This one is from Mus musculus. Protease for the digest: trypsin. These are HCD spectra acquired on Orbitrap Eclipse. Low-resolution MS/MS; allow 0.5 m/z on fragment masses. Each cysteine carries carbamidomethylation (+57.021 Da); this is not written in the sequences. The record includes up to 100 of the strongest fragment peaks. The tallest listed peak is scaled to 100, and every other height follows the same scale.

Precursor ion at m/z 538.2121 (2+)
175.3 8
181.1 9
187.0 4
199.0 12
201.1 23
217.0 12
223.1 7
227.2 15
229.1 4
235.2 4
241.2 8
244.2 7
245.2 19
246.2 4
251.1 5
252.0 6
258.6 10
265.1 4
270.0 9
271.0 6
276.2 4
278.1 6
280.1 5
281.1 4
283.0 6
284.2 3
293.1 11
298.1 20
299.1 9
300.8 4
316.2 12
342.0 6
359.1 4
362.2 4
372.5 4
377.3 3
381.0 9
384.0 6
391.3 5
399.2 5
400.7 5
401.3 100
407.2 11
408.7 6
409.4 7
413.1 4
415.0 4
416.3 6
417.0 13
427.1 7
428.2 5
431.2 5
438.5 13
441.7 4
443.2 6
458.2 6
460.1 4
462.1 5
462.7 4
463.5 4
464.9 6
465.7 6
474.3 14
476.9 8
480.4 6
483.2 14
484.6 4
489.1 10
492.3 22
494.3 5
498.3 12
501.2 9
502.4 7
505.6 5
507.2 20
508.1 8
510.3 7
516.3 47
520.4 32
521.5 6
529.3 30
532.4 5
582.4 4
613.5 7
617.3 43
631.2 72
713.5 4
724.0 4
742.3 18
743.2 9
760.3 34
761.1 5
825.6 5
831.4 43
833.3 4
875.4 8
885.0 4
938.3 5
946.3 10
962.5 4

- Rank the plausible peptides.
  * EDAEDDPER, 99%

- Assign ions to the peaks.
  b2-H2O 227.2
b2 245.2
y4^2 258.6
b3-H2O 298.1
b3 or y5^2 316.2
y3 401.3
b4-H2O 427.1
y4 516.3
precursor-H2O^2 529.3
y5 631.2
y6-H2O 742.3
y6-H2O 13C 743.2
y6 760.3
y7 831.4
y8 946.3

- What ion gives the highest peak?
  mz=401.3; ion=y3; description=the last 3 residues (PER), charge 1+

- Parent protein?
  Nuclear pore complex protein Nup107 (Nup107, Q8BH74), residues 835 to 843.